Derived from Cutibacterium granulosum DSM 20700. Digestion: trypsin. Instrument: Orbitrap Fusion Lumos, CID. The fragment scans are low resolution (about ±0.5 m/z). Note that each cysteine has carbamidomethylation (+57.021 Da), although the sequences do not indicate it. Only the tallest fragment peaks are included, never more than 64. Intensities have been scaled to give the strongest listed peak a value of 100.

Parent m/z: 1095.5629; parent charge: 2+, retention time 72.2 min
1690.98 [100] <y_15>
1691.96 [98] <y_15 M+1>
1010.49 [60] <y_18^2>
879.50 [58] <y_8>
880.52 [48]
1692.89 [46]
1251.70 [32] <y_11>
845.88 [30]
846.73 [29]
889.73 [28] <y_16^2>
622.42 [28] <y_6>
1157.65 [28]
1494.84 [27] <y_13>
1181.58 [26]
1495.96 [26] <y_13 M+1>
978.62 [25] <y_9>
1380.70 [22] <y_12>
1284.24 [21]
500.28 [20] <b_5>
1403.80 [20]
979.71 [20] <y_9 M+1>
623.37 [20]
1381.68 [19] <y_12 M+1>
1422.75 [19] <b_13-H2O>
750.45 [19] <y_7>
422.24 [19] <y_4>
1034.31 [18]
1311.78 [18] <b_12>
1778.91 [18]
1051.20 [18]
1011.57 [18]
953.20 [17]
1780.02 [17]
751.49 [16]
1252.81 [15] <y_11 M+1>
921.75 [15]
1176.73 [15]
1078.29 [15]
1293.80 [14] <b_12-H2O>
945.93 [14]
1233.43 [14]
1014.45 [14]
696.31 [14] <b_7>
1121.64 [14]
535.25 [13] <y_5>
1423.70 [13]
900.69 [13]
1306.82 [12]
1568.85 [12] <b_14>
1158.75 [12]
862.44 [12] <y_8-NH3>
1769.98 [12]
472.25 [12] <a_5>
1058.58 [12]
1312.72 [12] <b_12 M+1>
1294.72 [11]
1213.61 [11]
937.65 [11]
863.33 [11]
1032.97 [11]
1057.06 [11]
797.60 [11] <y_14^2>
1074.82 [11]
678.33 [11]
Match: GLELSPVNECLVEQSIAGFK
Estimated confidence: 99%
PTMs: only the fixed ones; Molecular formula: C96H156N24O32S; Calculated monoisotopic mass: 2189.1038 Da; Error: +3.4 ppm; Cleavages seen: 13 of 19; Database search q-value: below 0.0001; Protein's organism: Cutibacterium granulosum; Measured neutral mass: 2189.111 Da